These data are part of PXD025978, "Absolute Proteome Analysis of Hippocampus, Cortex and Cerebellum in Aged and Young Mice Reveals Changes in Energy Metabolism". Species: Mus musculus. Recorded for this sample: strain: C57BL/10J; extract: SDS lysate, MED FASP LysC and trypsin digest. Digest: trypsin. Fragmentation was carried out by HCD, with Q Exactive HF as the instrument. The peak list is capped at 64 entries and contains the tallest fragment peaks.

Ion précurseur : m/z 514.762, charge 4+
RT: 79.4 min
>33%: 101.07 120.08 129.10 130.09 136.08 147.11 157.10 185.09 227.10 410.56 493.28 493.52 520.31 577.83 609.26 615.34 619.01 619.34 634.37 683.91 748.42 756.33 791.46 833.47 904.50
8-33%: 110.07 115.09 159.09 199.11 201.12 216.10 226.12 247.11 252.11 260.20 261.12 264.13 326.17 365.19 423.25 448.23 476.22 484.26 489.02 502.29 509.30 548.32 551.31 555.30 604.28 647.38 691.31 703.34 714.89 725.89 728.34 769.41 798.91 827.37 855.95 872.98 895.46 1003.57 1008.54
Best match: NHIEDFAPEVAWVTRSGK [99%]
Mods: none | Intensity explained: 38% | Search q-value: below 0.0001 | From protein: Bifunctional glutamate/proline--tRNA ligase (Eprs1, Q8CGC7) | Protein positions: 1092-1109
Ion assignments: 110.07 -> imm. H | 120.08 -> imm. F | 129.10 -> y1-H2O | 130.09 -> y1-NH3 | 147.11 -> y1 | 159.09 -> imm. W | 252.11 -> b2 | 326.17 -> internal PEV | 365.19 -> b3 | 410.56 -> y11^3+ | 502.29 -> y9^2+ | 548.32 -> y5 | 609.26 -> b5 | 615.34 -> y11^2+ | 647.38 -> y6 | 728.34 -> a6 | 756.33 -> b6 | 827.37 -> b7 | 833.47 -> y7 | 904.50 -> y8 | 1003.57 -> y9